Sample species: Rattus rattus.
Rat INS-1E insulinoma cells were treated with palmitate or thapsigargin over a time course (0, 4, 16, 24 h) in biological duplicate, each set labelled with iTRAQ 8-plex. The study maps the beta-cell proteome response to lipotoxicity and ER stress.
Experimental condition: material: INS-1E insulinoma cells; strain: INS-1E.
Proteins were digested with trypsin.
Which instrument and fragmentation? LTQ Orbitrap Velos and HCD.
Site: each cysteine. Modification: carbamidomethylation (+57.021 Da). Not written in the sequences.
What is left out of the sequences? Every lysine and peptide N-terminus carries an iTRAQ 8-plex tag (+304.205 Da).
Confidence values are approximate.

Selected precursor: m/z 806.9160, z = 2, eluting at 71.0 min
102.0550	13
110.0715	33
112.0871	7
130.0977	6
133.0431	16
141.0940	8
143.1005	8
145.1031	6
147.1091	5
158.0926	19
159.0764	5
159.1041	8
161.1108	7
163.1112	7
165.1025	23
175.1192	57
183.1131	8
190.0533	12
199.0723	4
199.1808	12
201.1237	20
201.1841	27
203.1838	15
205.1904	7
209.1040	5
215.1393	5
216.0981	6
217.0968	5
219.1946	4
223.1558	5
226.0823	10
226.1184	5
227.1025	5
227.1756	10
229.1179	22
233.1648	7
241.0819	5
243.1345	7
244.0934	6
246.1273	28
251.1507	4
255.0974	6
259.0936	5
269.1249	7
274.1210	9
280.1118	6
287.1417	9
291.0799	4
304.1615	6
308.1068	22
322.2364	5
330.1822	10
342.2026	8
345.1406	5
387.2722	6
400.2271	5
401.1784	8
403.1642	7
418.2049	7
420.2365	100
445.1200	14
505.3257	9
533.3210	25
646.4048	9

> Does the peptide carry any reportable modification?
Modifications to report: none.

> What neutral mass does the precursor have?
It comes to 1611.817 Da, via (m/z − 1.00728) × 2.

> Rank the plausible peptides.
DLIFCLENER (99%)

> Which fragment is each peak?
102.0550 immonium E
112.0871 immonium R-NH3
133.0431 immonium C(cam)
158.0926 y1-NH3
175.1192 y1
304.1615 y2
401.1784 y3-NH3
403.1642 internal CLE
418.2049 y3
420.2365 b1
505.3257 a2
533.3210 b2
646.4048 b3